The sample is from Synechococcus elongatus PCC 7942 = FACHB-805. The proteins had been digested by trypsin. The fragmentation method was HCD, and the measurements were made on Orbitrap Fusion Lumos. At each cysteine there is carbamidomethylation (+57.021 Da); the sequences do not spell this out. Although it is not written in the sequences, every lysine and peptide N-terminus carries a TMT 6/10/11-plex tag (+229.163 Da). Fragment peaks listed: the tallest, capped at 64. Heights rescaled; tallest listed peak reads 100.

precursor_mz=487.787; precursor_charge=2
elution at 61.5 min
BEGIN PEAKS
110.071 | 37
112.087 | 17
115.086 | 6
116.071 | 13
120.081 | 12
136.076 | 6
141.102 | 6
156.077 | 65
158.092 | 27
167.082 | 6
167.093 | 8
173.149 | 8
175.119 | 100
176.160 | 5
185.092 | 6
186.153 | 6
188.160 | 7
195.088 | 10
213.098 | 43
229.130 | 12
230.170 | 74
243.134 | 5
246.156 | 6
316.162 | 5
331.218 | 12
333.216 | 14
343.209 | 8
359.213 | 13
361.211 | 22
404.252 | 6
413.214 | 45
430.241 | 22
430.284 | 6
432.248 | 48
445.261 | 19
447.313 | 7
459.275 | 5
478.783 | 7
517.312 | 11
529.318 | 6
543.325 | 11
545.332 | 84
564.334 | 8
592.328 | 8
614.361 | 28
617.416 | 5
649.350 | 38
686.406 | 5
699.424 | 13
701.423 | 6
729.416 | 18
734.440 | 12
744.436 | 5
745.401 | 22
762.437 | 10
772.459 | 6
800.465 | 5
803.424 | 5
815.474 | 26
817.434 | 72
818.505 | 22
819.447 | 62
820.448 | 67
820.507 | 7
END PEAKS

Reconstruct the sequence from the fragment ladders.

A precursor at m/z 487.787 with charge 2+ means a neutral mass of 973.559 Da.

y series, read from the C-terminus, starting from water plus a proton (19.018):
y1 175.119: +156.101 = R
y2 246.156: +71.037 = A
y4 430.241: +184.085 = perhaps P + S (order unknown)
y5 543.325: +113.084 = L/I
y6 614.361: +71.036 = A
Delta (MH+ - last y): 360.21 = M with the terminal +229.16

b series | from N-terminus | start H+ (1.007):
b1 361.211: +360.204 = M with the terminal +229.16
b2 432.248: +71.037 = A
b3 545.332: +113.084 = L/I
b5 729.416: +184.084 = perhaps P + S (order unknown)
Subtract the last b ion from the whole peptide (MH+, less water): 227.14 = perhaps A + R, or L/I + N, or Q + V (order unknown)

Sequence with mass gaps: MAL[gap 184.084]AR. L is written for L/I.

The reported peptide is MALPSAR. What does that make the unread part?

PS weighs 184.085, for the gap of 184.084.
Peptide mass: 973.558 Da (calculated).

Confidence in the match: secure
Identified fragments: 112.087 imm. R-NH3 | 158.092 y1-NH3 | 175.119 y1 | 229.130 y2-NH3 | 230.170 tag ion | 246.156 y2 | 316.162 y3-NH3 | 333.216 a1 | 361.211 b1 | 404.252 a2 | 413.214 y4-NH3 | 430.241 y4 | 432.248 b2 | 478.783 prec-H2O²⁺ | 543.325 y5 | 545.332 b3 | 614.361 y6 | 701.423 a5 | 729.416 b5